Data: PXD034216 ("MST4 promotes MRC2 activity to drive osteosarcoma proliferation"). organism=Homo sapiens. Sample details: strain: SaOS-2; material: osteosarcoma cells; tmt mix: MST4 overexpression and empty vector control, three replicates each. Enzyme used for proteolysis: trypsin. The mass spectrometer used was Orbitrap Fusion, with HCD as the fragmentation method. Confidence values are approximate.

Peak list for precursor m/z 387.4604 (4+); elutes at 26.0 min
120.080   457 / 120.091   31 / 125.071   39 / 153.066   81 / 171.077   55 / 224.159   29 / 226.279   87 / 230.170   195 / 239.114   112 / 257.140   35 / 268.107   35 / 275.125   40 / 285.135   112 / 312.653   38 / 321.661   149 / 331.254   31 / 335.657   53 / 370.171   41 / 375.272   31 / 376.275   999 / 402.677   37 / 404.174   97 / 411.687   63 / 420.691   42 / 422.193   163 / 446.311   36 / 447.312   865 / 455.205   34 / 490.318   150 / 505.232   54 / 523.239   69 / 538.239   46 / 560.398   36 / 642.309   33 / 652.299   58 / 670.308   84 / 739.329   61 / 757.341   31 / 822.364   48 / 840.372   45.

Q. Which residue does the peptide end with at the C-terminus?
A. Lysine [K].

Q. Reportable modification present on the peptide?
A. Yes, it bears a TMT 6/10/11-plex tag on K11.

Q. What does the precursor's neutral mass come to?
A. That works out to 1545.812 Da: (m/z − 1.00728) × 4.

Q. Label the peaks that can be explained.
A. y1 at 376.275; y2 at 447.312; y2++ at 224.159; y3 at 560.398; b2 at 285.135; b3 at 422.193; b4 at 523.239; b5 at 670.308; b5++ at 335.657; b6 at 757.341; b4-H2O at 505.232; b5-H2O at 652.299; b6-H2O at 739.329; b6-H2O++ at 370.171; b7-H2O at 840.372; b7-H2O++ at 420.691; a2 at 257.140; a5 at 642.309; internal HT at 239.114; internal HH at 275.125; Imm-F at 120.080; whole tag at 230.170

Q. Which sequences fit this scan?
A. FHHTFSTEIAK(tmt)
Estimated confidence: 0.99